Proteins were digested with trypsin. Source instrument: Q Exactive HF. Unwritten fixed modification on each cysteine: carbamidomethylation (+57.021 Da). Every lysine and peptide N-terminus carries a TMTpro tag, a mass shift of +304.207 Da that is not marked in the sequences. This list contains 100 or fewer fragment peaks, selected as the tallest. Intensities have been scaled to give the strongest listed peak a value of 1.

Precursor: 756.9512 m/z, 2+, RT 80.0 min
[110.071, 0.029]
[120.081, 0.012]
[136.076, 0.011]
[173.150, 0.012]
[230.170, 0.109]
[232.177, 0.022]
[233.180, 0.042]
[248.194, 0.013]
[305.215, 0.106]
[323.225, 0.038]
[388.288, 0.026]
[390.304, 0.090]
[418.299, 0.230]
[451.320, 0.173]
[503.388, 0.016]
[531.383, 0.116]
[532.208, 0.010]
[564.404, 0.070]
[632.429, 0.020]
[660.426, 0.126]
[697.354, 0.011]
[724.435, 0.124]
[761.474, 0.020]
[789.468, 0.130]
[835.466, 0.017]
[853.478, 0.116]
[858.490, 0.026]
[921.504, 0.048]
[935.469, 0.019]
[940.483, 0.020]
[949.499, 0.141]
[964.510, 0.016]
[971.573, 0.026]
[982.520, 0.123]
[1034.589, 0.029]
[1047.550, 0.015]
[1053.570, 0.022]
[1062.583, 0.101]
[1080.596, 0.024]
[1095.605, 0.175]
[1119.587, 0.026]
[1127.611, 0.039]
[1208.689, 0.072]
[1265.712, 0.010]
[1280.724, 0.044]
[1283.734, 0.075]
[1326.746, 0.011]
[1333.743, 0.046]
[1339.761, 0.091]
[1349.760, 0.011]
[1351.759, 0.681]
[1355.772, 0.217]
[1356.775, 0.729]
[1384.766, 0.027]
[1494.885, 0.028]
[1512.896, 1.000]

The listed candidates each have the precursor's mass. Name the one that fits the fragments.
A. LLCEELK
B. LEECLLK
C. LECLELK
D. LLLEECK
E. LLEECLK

Option E. Ion types: b and y; matched: 8 for A, 6 for B, 6 for C, 6 for D and 12 for E.

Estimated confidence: 99%
Peak annotations: 451.320 y1, 564.404 y2, 724.435 y3, 853.478 y4, 982.520 y5, 1095.605 y6, 418.299 b1, 531.383 b2, 660.426 b3, 789.468 b4, 949.499 b5, 1062.583 b6, 835.466 y4-H2O, 964.510 y5-H2O, 390.304 a1, 503.388 a2, 632.429 a3, 761.474 a4, 921.504 a5, 1034.589 a6, 1512.896 parent, 532.208 int. LEEC, 305.215 whole tag